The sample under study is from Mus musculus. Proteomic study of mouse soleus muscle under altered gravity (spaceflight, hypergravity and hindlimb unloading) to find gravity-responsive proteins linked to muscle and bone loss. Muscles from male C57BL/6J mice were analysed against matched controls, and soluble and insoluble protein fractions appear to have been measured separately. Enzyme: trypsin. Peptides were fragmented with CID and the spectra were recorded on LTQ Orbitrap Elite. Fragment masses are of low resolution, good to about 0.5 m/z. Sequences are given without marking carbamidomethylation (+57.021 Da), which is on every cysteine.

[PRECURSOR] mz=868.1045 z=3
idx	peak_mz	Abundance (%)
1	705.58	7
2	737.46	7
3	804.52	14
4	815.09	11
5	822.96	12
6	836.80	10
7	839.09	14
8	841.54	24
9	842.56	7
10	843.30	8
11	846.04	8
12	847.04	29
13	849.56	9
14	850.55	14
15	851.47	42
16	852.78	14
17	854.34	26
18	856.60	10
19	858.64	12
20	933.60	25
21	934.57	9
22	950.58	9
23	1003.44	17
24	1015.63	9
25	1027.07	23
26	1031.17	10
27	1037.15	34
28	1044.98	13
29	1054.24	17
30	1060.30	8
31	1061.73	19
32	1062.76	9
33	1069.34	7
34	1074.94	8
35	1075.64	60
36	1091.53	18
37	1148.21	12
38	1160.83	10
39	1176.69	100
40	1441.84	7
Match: no peptide assigned
Observed mass: 2601.292 Da